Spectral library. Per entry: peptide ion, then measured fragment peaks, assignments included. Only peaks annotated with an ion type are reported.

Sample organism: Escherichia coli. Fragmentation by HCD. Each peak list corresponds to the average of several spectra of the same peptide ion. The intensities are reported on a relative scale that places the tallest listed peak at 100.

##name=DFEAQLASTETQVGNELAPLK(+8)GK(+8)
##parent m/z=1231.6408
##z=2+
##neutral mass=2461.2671
              peak_mz    relative abundance                 label
              101.071                    20                 imm Q
              102.055                    15                 imm E
              120.081                    54                 imm F
              137.116                    74              y(1)-H2O
              212.148                    22                  y(2)
              235.107                   100                  a(2)
              263.102                    81                  b(2)
              285.155                    16          QVG internal
              311.134                    21      EAQ-H2O internal
              329.145                    15          EAQ internal
              330.247                    10              y(3)-H2O
              347.252                    34      PLK(+8) internal
              348.154                    10          FEA internal
              348.257                    39                  y(3)
              357.176                    22          NEL internal
              374.135                     8              b(3)-H2O
              392.144                    76                  b(3)
              404.273                     7     PLK(+8)G internal
              418.289                     7     APLK(+8) internal
              445.171                     7              b(4)-H2O
              460.207                     7         TETQ internal
              461.341                     8                  y(4)
              463.181                    40                  b(4)
              558.393                    98                  y(5)
              591.240                    14                  b(5)
              629.430                    30                  y(6)
              704.325                    14                  b(6)
              742.514                     9                  y(7)
             1042.622                    18                 y(10)
             1141.688                     8                 y(11)
Probability: 0.99

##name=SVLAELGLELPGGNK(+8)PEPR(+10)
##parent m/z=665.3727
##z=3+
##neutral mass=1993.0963
              peak_mz    relative abundance                 label
              102.055                    15                 imm E
              155.081                     7           PG internal
              159.112                    70                  a(2)
              169.097                     2              b(2)-H2O
              173.092                     7        AE-CO internal
              183.149                     4        LP-CO internal
              185.127                    39                  y(1)
              185.164                     9        VL-CO internal
              187.107                    37                  b(2)
              201.087                    13           AE internal
              211.143                     2           LP internal
              212.102                     4          PGG internal
              213.159                     7           VL internal
              268.164                     3          LPG internal
              282.179                    51                  y(2)
              300.191                    14                  b(3)
              326.145                     6         PGGN internal
              371.191                     4         AELG internal
              371.228                     3                  b(4)
              485.264                    21               y(9) 2+
              508.274                    19                  y(4)
              541.806                     3              y(10) 2+
              644.382                     4                  y(5)
              815.445                     4                  y(7)
              872.468                    13                  y(8)
              969.521                   100                  y(9)
             1082.604                    13                 y(10)
             1211.644                     8                 y(11)
             1381.745                     4                 y(13)
Probability: 0.99